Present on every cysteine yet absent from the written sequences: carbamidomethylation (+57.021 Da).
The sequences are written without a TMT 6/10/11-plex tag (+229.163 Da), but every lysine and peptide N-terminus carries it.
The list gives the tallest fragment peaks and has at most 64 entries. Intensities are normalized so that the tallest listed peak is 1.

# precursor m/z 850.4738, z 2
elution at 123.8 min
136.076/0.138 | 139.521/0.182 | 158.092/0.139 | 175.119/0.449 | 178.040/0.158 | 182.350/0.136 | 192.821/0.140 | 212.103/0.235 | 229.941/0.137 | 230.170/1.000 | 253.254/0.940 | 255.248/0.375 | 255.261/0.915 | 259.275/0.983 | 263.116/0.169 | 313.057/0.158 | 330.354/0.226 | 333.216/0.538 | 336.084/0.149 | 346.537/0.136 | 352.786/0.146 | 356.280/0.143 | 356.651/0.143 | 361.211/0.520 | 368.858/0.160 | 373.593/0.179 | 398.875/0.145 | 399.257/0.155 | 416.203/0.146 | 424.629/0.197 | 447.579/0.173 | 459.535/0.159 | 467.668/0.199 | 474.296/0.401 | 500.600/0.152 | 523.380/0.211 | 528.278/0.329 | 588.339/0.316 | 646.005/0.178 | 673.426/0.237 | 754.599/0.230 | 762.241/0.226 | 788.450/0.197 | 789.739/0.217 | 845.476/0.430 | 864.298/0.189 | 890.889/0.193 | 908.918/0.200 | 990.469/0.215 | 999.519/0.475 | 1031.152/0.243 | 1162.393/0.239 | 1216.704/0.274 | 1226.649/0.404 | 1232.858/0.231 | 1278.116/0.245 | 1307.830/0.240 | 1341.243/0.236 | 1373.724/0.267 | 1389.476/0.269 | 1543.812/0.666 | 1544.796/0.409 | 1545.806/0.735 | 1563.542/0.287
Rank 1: MINISGVPNPTATR (0.99)
Chemical formula: C70[13C]4H127N20[15N]O22S | Theoretical neutral mass: 1698.9290 Da | Precursor mass error: +2.4 ppm | Bond coverage: 7 of 13 | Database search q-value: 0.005 | Order not shown by the fragments: V7-T13
Matched peaks: 158.092 (y1-NH3); 175.119 (y1); 230.170 (whole tag); 333.216 (a1); 361.211 (b1); 474.296 (b2); 528.278 (y5-NH3); 588.339 (b3); 788.450 (b5); 845.476 (b6); 999.519 (y10); 1226.649 (y12)

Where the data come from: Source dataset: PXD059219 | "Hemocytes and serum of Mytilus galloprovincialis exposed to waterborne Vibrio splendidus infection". The sample was prepared from Mytilus galloprovincialis. Experimental condition: run type: fraction series; material: hemocytes; tmt mix: 5 control and 5 Vibrio splendidus infected pools; fraction: high pH fraction 7. Protein cleavage by trypsin. Spectrometer: LTQ Orbitrap Elite.